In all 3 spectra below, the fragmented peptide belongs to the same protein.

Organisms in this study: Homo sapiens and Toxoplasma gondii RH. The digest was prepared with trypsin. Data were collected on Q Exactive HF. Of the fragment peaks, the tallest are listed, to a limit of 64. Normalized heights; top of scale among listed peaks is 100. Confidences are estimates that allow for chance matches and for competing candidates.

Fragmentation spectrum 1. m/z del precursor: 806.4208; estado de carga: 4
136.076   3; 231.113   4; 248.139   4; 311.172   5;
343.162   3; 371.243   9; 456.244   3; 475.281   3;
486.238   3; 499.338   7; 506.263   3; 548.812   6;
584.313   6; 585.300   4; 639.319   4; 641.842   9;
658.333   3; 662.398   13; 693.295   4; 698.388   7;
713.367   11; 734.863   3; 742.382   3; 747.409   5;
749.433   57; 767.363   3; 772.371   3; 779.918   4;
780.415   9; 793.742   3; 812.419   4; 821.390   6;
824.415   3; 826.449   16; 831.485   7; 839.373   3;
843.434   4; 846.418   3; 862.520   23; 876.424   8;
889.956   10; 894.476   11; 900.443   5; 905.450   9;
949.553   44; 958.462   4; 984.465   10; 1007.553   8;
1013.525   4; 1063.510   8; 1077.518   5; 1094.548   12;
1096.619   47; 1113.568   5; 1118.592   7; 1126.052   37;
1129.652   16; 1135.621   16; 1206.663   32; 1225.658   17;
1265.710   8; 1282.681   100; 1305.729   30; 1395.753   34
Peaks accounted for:
371.24: y3 +PVR
499.34: y4 +K
662.40: y5 +Y
749.43: y6 +S
862.52: y7 +I
949.55: y8 +S
475.28: y8^2
1096.62: y9 +F
548.81: y9^2
1225.66: y10 +E
1282.68: y11 +G
641.84: y11^2
1395.75: y12 +L
698.39: y12^2
779.92: y13^2 +Y
889.96: y15^2 +GY
1077.52: y18^2 +EM(ox)V
1126.05: y19^2 +P
793.74: y20^3 +K
486.24: b4-17
584.31: b5-18
585.30: b5-17
713.37: b6-18
826.45: b7-18
742.38: b13-18^2
824.42: b14-17^2
905.45: b15-18^2
248.14: a2
343.16: int(NVE)
456.24: int(INVE)
693.30: int(PEM(ox)VGY)
136.08: imm Y
Putative peptide: QFINVEIKPEM(ox)VGYYLGEFSISYKPVR [0.99]

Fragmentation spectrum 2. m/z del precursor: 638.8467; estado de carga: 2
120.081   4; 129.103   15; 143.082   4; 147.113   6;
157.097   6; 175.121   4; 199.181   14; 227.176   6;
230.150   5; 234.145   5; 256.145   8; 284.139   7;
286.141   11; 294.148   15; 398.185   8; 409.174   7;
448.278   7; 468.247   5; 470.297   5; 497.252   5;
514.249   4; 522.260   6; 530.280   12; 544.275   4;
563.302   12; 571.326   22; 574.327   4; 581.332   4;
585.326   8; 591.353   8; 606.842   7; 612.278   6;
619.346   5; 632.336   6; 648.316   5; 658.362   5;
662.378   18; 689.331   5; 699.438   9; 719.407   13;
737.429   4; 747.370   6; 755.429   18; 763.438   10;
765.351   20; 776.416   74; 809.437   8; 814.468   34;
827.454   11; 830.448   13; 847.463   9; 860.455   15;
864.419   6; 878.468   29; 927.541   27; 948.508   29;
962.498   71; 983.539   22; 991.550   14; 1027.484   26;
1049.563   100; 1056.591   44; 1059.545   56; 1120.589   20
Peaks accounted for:
147.11: y1 +K
294.15: y2 +M(ox)
409.17: y3 +D
522.26: y4 +L
763.44: y6 +KL
878.47: y7 +D
991.55: y8 +L
1120.59: y9 +E
157.10: b2 +GV
286.14: b3 +E
514.25: b5 +LD
755.43: b7 +KL
983.54: b9 +LD
230.15: y2-64
699.44: y6-64
814.47: y7-64
860.46: y7-18
1056.59: y9-64
737.43: b7-18
129.10: a2
606.84: parent-64^2
470.30: int(LDKL)
Putative peptide: GVELDKLLDM(ox)K [0.99]

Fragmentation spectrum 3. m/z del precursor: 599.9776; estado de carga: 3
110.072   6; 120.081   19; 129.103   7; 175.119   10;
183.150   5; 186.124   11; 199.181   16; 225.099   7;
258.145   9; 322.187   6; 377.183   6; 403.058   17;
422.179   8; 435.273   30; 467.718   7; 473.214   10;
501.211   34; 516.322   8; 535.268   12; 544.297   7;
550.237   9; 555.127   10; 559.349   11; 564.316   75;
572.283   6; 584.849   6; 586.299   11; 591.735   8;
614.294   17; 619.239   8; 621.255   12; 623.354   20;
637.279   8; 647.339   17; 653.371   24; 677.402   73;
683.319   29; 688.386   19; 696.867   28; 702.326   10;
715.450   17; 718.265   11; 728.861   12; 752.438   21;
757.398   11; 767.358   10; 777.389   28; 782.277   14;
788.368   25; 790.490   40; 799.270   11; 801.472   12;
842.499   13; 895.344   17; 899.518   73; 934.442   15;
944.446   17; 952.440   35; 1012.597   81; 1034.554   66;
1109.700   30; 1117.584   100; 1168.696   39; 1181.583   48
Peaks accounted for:
175.12: y1 +R
322.19: y2 +F
435.27: y3 +L
564.32: y4 +E
677.40: y5 +L
790.49: y6 +L
1034.55: y8 +ED
1181.58: y9 +M(ox)
728.86: y11^2 +M(ox)K
1117.58: y9-64
696.87: y11-64^2
944.45: b8-64
199.18: a2
120.08: imm F
Putative peptide: LLDM(ox)KM(ox)EDLLELFR [0.99]

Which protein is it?
40S ribosomal protein S15, putative (BN1205_034990, B9PSN8, Toxoplasma gondii).

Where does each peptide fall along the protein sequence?
GVELDKLLDMK (24-34), LLDMKMEDLLELFR (30-43), QFINVEIKPEMVGYYLGEFSISYKPVR (106-132).

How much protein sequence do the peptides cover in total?
The sequence coverage is 47 of 150 residues, equal to 31%.